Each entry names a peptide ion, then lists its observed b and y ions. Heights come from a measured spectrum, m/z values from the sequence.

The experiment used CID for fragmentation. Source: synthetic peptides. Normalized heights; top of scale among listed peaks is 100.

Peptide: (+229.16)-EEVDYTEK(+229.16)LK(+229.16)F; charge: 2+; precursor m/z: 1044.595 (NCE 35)
359.2128 <9> b1+
488.2554 <26> b2+
523.3442 <17> y2+
561.8680 <1> y5++
587.3238 <12> b3+
612.3918 <2> y6++
636.4282 <12> y3+
693.9235 <59> y7++
702.3508 <100> b4+
726.8848 <9> b8++
751.4370 <11> y8++
783.4268 <7> b9++
800.9712 <14> y9++
865.4141 <38> b5+
962.0557 <93> b10++
966.4617 <45> b6+
993.6861 <34> y4+
1095.5044 <18> b7+
1122.7288 <12> y5+
1223.7764 <23> y6+
1386.8397 <84> y7+
1452.7622 <15> b8+
1501.8667 <22> y8+
1565.8463 <17> b9+
1600.9351 <12> y9+
1729.9777 <8> y10+

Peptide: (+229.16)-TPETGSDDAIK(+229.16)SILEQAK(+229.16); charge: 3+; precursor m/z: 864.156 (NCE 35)
331.2179 <16> b1+
376.2757 <9> y1+
447.3128 <8> y2+
557.3132 <8> b3+
575.3714 <14> y3+
658.3609 <2> b4+
687.9397 <14> y8++
704.4140 <14> y4+
715.3824 <1> b5+
744.4817 <4> y9++
780.0002 <75> y10++
787.4273 <18> b11++
802.4144 <1> b6+
817.4981 <20> y5+
830.9434 <12> b12++
837.5137 <35> y11++
887.4854 <17> b13++
895.0272 <1> y12++
917.4413 <14> b7+
930.5822 <8> y6+
938.5432 <3> y13++
944.0274 <16> b14++
967.0540 <5> y14++
1008.5487 <23> b15++
1017.6142 <30> y7+
1032.4683 <26> b8+
1072.5780 <15> b16++
1082.0991 <2> y16++
1103.5054 <4> b9+
1108.0966 <11> b17++
1130.6255 <100> y17++
1216.5895 <25> b10+
1374.8721 <3> y8+
1558.9933 <2> y10+

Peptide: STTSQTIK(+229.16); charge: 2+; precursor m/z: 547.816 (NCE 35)
189.0870 <2> b2+
290.1347 <3> b3+
376.2757 <100> y1+
377.1667 <22> b4+
403.2527 <7> y5++
453.7765 <22> y6++
489.3598 <43> y2+
504.3004 <8> y7++
505.2253 <25> b5+
590.4075 <43> y3+
606.2729 <15> b6+
718.4661 <15> y4+
719.3570 <27> b7+
805.4981 <12> y5+
906.5458 <2> y6+

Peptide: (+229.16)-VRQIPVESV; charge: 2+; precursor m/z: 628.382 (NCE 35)
205.1183 <3> y2+
329.2386 <2> b1+
334.1609 <1> y3+
363.7448 <5> b4++
412.2712 <14> b5++
461.8054 <19> b6++
485.3397 <4> b2+
526.3267 <100> b7++
530.2820 <13> y5+
569.8427 <41> b8++
613.3983 <7> b3+
643.3661 <1> y6+
726.4824 <24> b4+
922.6036 <11> b6+
927.5258 <3> y8+
1051.6461 <11> b7+
1138.6782 <1> b8+

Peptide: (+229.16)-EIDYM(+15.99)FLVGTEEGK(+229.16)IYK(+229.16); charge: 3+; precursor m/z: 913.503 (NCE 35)
376.2757 <20> y1+
533.8549 <40> y5++
539.3391 <20> y2+
587.3238 <100> b3+
598.3762 <20> y6++
741.9321 <100> y9++
750.3871 <20> b4+
791.4662 <80> y10++
897.4225 <20> b5+
1044.4910 <80> b6+
1076.5918 <20> y14++
1134.1053 <20> y15++
1182.1158 <20> b16++
1256.6434 <20> b8+
1482.8568 <20> y9+

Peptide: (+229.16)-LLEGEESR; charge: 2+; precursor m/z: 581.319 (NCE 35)
175.1190 <5> y1+
262.1510 <75> y2+
343.2543 <23> b1+
391.1936 <25> y3+
456.3383 <21> b2+
520.2361 <1> y4+
577.2576 <5> y5+
585.3809 <17> b3+
642.4024 <7> b4+
706.3002 <13> y6+
771.4450 <47> b5+
819.3843 <28> y7+
900.4876 <100> b6+
987.5196 <13> b7+